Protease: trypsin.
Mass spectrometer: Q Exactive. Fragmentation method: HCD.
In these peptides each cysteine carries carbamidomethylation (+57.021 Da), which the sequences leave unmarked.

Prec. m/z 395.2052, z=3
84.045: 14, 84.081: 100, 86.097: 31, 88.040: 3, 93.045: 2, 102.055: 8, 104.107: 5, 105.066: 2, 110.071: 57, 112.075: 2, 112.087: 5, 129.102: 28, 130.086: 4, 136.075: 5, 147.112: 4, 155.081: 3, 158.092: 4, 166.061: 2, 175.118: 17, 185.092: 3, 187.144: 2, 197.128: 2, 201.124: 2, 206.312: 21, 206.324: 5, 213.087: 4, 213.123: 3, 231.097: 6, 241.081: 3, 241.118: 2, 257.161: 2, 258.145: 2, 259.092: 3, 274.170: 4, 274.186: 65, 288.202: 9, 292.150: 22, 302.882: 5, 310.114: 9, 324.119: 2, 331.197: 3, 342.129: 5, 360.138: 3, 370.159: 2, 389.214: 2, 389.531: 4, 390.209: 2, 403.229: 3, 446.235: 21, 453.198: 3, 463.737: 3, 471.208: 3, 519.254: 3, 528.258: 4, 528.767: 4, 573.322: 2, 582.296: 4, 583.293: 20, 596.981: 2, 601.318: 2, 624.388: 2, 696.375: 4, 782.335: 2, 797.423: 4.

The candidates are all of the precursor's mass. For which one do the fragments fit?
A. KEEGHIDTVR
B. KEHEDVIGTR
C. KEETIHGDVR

KEETIHGDVR, listed as C. Matched b and y ion counts: 6 for A, 4 for B and 12 for C.

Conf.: firm
Explained peaks:
84.05 → imm(E-H2O)
84.08 → imm(K-NH3)
86.10 → imm(L/I)
88.04 → imm(D)
102.06 → imm(E)
110.07 → imm(H)
112.09 → imm(R-NH3)
158.09 → y1-NH3+
175.12 → y1+
185.09 → b3-H2O++
213.09 → internal ET-H2O
231.10 → internal ET
241.08 → internal EE-H2O
241.12 → b2-NH3+
257.16 → y2-NH3+
258.15 → b2+
259.09 → internal EE
274.19 → y2+
292.15 → y5++
310.11 → internal HGD
342.13 → internal EET-H2O
360.14 → internal EET
370.16 → b3-NH3+
389.21 → y3+
389.53 → prec-NH3+++
390.21 → y7-H2O++
446.24 → y4+
463.74 → y8++
471.21 → b4-NH3+
519.25 → y9-H2O++
528.26 → y9++
573.32 → a5+
583.29 → y5+
601.32 → b5+
696.38 → y6+
797.42 → y7+